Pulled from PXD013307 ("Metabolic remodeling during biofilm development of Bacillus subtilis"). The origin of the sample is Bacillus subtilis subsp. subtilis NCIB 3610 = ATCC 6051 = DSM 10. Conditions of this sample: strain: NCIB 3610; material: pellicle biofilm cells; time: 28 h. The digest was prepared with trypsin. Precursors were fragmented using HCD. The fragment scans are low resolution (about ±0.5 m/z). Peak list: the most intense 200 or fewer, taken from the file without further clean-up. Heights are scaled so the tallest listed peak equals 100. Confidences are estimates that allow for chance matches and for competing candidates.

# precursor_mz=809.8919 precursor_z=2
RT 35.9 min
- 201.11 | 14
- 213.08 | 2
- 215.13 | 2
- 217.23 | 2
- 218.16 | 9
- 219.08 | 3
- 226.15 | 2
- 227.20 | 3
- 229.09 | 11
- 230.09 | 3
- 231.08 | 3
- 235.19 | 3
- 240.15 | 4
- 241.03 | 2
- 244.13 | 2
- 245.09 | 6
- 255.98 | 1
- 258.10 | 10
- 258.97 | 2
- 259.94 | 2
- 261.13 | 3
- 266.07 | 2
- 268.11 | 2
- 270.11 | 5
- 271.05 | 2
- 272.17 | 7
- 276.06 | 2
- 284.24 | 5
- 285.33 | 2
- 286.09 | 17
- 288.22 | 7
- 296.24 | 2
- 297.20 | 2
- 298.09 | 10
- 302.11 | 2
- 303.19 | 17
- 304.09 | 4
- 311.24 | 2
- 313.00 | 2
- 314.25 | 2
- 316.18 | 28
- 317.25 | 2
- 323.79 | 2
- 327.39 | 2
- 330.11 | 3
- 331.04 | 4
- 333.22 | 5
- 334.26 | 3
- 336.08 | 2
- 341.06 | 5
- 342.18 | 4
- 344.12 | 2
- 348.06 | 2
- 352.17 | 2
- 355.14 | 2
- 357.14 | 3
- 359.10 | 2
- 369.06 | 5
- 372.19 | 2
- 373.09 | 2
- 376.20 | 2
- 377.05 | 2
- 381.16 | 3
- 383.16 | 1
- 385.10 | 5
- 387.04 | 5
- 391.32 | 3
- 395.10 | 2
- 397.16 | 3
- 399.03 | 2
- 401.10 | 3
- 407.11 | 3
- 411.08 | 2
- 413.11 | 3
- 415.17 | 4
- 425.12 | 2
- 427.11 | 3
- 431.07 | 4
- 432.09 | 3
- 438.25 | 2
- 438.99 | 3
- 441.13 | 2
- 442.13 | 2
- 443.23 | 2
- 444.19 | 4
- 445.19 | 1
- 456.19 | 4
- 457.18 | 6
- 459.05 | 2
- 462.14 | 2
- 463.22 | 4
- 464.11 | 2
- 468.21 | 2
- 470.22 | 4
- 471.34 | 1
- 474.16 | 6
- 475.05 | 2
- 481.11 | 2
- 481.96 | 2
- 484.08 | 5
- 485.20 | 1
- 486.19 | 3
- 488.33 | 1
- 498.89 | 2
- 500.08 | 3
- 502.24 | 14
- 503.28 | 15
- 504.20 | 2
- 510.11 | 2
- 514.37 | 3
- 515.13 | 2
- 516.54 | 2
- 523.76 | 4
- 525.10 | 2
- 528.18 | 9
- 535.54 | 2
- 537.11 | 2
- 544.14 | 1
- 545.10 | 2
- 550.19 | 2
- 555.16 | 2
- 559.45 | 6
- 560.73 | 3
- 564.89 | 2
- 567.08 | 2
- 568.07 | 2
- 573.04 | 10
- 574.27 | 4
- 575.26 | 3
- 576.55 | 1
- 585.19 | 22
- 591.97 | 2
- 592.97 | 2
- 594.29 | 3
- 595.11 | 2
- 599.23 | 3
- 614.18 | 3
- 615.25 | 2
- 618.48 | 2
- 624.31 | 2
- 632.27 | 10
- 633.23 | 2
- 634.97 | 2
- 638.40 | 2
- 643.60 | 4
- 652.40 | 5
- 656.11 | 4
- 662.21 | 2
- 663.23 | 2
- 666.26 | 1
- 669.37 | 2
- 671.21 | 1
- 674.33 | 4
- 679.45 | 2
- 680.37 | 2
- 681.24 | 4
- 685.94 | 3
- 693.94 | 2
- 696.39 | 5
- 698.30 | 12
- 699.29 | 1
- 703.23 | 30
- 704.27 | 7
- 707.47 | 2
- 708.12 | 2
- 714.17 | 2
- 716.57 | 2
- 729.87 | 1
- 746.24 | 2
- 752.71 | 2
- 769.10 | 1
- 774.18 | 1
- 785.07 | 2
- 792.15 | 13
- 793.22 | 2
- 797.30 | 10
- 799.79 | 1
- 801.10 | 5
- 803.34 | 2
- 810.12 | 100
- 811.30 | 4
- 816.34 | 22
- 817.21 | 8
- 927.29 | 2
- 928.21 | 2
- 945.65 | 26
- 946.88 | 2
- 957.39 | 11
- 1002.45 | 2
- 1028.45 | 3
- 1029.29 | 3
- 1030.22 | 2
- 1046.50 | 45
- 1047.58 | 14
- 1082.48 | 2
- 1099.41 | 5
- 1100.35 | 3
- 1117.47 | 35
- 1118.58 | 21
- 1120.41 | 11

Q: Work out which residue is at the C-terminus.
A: Arginine, i.e. R.

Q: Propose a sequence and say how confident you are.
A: ADEWATEIAEAEKR
Conf.: 0.99

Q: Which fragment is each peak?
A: 288.22 a3, 298.09 b3-H2O, 303.19 y2, 316.18 b3, 415.17 y3-NH3, 474.16 a4, 484.08 b4-H2O, 485.20 b4-H2O M+1, 502.24 b4, 503.28 y4, 504.20 y4 M+1, 523.76 y9++, 555.16 b5-H2O, 559.45 y10++, 573.04 b5, 632.27 y5, 633.23 y5 M+1, 652.40 y11++, 656.11 b6-H2O, 674.33 b6, 703.23 y6, 704.27 y6 M+1, 801.10 prec-H2O++, 803.34 b7, 816.34 y7, 817.21 y7 M+1, 945.65 y8, 1046.50 y9, 1047.58 y9 M+1, 1117.47 y10, 1118.58 y10 M+1